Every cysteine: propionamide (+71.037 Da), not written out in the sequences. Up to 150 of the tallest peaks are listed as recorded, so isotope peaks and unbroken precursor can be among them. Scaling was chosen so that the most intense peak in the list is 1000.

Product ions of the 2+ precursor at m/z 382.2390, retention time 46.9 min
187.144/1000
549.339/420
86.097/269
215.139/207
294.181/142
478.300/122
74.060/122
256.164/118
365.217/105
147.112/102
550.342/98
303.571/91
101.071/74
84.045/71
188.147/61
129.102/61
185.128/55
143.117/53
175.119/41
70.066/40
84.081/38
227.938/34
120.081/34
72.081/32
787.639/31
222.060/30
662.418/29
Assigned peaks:
  147.11 y1 +K
  294.18 y2 +F
  365.22 y3 +A
  478.30 y4 +L
  549.34 y5 +A
  662.42 y6 +L
  215.14 b2 +TL
  129.10 y1-H2O
  74.06 a1
  187.14 a2
  185.13 internal LA
  256.16 internal ALA
  84.08 imm(K-NH3)
  86.10 imm(L/I)
  120.08 imm(F)
  188.15 a2 13C
  550.34 y5 13C
Match: TLALAFK
Match confidence: 0.99
Modified residues: none
Elemental formula: C37H62N8O9
Monoisotopic mass: 762.4640 Da
Matched intensity: 86%
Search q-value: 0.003
From protein: 5-formyltetrahydrofolate cyclo-ligase (MTHFS, Q1RMT3)
Species: Bos taurus
Termini: one end was not made by the enzyme
Order not shown by the fragments: none

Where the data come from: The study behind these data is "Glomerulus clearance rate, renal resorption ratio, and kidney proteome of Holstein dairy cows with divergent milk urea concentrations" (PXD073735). Species of origin: Bos taurus. Conditions of this sample: strain: German Holstein; material: kidney cortex and medulla; medium: total mixed ration, 15% crude protein. Protein digestion was performed with trypsin. Instrument = Q Exactive HF.